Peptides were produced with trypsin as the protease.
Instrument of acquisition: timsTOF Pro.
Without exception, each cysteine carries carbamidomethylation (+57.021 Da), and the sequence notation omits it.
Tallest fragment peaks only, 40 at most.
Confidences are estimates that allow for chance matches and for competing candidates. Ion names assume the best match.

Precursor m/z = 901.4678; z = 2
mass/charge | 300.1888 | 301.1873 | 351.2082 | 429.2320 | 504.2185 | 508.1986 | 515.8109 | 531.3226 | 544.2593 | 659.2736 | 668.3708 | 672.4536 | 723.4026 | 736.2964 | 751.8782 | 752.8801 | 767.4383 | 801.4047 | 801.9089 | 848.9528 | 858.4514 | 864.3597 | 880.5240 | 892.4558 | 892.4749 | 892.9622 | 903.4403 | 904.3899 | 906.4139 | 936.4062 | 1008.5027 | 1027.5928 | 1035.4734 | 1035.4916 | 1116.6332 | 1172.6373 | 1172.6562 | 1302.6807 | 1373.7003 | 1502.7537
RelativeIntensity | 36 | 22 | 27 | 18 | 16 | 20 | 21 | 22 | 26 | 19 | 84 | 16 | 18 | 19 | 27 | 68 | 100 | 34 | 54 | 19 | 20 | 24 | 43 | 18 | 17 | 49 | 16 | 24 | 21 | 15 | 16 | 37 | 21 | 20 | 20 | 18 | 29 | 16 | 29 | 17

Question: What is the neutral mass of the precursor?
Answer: 1800.921 Da, from (m/z − 1.00728) × 2.

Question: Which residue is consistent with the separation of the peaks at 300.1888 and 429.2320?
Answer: The gap comes to 129.0432. The residue that fits is glutamate (E), residue mass 129.0426.

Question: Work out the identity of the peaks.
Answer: 531.3226 -> y(5); 668.3708 -> y(6); 767.4383 -> y(7); 880.5240 -> y(8); 1027.5928 -> y(9); 1373.7003 -> y(13); 1502.7537 -> y(14); 751.8782 -> y(14)^2; 801.4047 -> y(15)^2; 300.1888 -> b(3); 429.2320 -> b(4); 544.2593 -> b(5); 1035.4916 -> b(10); 848.9528 -> y(16)-18^2; 904.3899 -> b(9)-18; 892.4749 -> parent-18^2; 892.9622 -> parent-17^2; 801.9089 -> y(15)^2 M+1

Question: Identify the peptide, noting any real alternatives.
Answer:
- SLVEDSGSFLVHTLAAR, probability 99%

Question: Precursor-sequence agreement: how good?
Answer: Taking 901.4758 as the calculated m/z, the error equals -8.9 ppm.

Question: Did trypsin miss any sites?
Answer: No missed cleavages.

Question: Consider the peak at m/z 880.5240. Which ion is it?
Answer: The peak at m/z 880.5240 is the ion y(8), which here means the last 8 residues (LVHTLAAR), charge 1+.